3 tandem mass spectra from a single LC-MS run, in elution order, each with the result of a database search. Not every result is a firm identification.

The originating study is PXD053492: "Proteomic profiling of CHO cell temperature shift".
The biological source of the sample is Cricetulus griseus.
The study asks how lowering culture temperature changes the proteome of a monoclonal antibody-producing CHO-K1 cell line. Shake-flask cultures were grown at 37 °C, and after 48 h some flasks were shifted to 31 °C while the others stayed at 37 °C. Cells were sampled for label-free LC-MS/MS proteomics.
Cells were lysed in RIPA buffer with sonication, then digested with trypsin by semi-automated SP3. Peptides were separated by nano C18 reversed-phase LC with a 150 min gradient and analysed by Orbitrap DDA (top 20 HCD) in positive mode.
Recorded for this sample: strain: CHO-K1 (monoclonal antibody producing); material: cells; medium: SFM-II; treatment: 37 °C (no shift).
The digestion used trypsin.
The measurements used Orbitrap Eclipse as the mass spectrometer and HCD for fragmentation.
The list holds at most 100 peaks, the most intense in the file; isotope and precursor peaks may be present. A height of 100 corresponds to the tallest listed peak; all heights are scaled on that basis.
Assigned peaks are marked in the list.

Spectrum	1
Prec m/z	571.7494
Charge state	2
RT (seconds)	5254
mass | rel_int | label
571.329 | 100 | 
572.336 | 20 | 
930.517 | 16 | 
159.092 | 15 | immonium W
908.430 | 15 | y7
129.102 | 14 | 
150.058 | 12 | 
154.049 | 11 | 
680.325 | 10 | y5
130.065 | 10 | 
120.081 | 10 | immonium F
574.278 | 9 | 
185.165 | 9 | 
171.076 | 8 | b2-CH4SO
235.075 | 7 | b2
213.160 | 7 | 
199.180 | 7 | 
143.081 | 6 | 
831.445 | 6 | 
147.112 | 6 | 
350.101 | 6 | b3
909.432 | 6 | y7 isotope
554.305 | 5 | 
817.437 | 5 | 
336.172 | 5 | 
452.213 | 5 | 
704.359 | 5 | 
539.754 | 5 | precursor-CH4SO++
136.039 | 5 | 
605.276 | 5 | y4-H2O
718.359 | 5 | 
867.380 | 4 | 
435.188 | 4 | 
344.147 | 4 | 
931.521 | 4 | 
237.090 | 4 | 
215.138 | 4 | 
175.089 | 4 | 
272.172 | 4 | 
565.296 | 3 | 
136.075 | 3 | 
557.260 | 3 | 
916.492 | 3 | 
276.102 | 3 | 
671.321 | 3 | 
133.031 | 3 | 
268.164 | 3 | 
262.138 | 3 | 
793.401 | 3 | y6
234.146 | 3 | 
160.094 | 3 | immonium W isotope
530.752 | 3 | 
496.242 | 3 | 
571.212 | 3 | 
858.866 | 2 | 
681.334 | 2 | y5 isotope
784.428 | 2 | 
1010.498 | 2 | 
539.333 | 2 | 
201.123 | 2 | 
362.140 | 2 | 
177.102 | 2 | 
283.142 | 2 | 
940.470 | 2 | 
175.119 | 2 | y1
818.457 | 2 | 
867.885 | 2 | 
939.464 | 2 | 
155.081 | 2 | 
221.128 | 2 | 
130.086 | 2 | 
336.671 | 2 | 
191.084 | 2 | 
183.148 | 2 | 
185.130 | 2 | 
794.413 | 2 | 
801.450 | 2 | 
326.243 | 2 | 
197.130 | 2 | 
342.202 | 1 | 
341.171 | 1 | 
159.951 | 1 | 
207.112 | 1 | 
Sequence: M[+15.9949]SDIGDWFR (confidence 95%)
Theoretical neutral mass: 1141.4862 Da
Precursor neutral mass: 1141.484 Da
Order taken from the database: M1-S2, G5-F8

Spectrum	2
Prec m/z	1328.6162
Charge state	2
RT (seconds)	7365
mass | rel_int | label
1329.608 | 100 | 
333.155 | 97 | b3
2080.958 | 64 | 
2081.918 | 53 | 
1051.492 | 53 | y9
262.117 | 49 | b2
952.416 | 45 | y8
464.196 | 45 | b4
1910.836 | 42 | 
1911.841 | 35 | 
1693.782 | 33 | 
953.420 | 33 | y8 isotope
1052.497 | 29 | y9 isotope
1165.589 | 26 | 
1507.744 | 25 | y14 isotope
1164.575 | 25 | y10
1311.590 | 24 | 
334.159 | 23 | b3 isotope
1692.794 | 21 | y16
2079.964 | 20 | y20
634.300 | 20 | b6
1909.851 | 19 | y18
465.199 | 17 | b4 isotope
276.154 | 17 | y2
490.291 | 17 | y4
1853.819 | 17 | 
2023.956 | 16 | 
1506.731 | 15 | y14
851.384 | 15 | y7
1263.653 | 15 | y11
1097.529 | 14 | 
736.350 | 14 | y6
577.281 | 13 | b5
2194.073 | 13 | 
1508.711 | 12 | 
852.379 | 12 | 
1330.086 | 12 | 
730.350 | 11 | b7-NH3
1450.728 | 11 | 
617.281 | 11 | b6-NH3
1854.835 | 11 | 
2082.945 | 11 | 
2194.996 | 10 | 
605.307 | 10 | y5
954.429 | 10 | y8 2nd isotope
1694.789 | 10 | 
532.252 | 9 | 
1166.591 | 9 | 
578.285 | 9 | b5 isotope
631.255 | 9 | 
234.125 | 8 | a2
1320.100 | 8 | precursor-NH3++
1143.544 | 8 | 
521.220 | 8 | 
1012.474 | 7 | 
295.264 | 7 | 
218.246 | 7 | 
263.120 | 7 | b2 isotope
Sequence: NFAMIGLGC[+57.0215]GEGGEVIVTDMDTIEK (confidence 99%)
Theoretical neutral mass: 2655.2230 Da
Taxon: Cricetulus griseus
Precursor neutral mass: 2655.218 Da
Order taken from the database: N1-F2, G8-C9, G10-E11, G12-E14, T22-I23, E24-K25

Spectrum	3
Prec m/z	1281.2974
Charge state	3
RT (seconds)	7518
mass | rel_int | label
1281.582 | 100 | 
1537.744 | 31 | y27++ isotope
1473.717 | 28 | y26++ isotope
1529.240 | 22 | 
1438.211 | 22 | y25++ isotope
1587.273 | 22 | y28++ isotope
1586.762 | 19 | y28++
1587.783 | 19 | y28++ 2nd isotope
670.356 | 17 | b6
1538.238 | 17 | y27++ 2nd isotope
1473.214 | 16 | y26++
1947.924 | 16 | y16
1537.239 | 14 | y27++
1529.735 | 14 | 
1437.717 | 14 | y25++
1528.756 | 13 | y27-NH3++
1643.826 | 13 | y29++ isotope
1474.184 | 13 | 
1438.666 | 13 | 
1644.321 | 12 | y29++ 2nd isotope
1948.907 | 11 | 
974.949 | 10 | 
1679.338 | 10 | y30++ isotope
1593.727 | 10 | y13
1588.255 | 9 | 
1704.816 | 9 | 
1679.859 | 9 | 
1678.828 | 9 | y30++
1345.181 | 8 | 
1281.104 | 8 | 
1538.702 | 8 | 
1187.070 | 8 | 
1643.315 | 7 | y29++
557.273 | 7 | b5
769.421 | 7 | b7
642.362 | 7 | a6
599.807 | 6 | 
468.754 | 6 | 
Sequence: VEWAALVQAADTLNLAEVPKEPTEGYEHDETFLR (confidence 60%)
Precursor neutral mass: 3840.870 Da